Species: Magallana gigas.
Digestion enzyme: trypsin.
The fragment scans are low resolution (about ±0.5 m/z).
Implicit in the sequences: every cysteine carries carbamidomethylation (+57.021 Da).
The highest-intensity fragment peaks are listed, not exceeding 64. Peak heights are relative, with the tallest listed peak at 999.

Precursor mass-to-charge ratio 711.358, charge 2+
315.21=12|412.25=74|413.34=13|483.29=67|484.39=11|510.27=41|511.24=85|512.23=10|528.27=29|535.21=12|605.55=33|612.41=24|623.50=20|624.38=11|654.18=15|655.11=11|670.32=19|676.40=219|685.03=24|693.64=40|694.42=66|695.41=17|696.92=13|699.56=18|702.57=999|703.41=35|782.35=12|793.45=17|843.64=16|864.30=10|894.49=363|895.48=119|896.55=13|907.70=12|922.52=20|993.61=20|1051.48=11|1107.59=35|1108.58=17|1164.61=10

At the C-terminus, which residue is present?
The residue is lysine (K).

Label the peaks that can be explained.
[(702.57, "precursor-H2O++"), (894.49, "b8-H2O"), (676.40, "y6-H2O"), (483.29, "b4-NH3"), (694.42, "y6"), (510.27, "y4"), (612.41, "b5-NH3"), (922.52, "y8"), (695.41, "y6 13C"), (484.39, "b4-NH3 13C")]

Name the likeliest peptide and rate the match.
QEIEEVAIEAYK
Estimated probability: 99%

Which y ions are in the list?
y4, y6 and y8.

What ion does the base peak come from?
The annotation at m/z 702.57 is precursor-H2O++, which stands for the whole peptide after loss of water.

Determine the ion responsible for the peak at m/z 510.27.
The signal at m/z 510.27 corresponds to y4, namely the last 4 residues (EAYK), charge 1+.

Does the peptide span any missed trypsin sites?
There are none.